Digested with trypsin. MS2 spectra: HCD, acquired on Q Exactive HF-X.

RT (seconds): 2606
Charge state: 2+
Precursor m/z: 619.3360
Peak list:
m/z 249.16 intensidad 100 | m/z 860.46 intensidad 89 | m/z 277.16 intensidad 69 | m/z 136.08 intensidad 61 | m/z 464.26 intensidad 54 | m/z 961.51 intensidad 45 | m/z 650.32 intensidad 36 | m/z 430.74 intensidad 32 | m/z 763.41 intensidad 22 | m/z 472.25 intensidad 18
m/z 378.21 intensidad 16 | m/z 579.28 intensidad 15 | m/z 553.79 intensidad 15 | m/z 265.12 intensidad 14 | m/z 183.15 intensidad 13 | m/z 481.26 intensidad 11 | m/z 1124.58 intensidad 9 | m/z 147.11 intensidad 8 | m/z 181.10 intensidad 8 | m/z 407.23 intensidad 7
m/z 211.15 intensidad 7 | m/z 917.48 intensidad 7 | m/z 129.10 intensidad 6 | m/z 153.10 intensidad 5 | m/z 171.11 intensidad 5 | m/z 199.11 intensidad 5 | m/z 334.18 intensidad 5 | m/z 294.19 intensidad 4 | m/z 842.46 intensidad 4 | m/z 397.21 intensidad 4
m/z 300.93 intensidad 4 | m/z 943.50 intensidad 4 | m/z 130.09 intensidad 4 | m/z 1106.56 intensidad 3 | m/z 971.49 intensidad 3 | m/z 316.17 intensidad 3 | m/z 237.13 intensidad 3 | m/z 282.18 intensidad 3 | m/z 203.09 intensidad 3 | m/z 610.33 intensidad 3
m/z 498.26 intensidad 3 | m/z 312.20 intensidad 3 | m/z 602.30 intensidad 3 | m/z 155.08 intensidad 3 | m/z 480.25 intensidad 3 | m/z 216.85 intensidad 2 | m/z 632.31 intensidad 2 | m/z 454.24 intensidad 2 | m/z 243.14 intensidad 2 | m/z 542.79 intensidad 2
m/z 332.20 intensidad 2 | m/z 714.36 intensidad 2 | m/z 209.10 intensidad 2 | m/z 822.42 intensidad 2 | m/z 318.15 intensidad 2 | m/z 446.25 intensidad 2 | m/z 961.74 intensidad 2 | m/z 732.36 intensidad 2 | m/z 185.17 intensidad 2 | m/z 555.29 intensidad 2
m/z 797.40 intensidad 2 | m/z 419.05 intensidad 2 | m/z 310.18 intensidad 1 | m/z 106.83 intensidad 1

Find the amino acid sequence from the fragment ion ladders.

The 2+ precursor ion, m/z 619.3360, has neutral mass 1236.657 Da.

y ladder from the C-terminus, baseline water + proton = 19.018:
y1 147.11: +128.09 = K
y2 310.18: +163.07 = Y
y3 407.23: +97.05 = P
y4 464.26: +57.03 = G
y5 579.28: +115.02 = D
y6 650.32: +71.04 = A
y7 763.41: +113.09 = L/I
y8 860.46: +97.05 = P
y9 961.51: +101.05 = T
y10 1124.58: +163.07 = Y
Between the last y ion and the whole peptide (MH+): 113.08 = L/I

b ions read from the N-terminal end; the starting point is a proton (1.007):
b2 277.16: +276.15 = a gap that fits L/I + Y (order open)
b3 378.21: +101.05 = T

Match: IYTPIADGPYK, calculated mass 1236.639 Da. Caveat: nothing in these steps tells L from I.

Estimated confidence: 99%
Peak labels:
249.16  a2
860.46  y8
277.16  b2
136.08  immonium Y
464.26  y4
961.51  y9
650.32  y6
430.74  y8^2+
763.41  y7
472.25  y9-H2O^2+
378.21  b3
579.28  y5
553.79  y10-H2O^2+
265.12  int YT
183.15  int PI-CO
481.26  y9^2+
1124.58  y10
147.11  y1
181.10  int TP-H2O
407.23  y3
211.15  int PI
129.10  y1-H2O
171.11  int TP-CO
199.11  int TP
294.19  int TPI-H2O
842.46  y8-H2O
397.21  int PIAD
943.50  y9-H2O
130.09  y1-NH3
1106.56  y10-H2O
237.13  int YT-CO
282.18  int PIA
610.33  precursor-H2O^2+
312.20  int TPI
155.08  int GP
632.31  y6-H2O
454.24  int PIADG
318.15  int GPY
446.25  y4-H2O
310.18  y2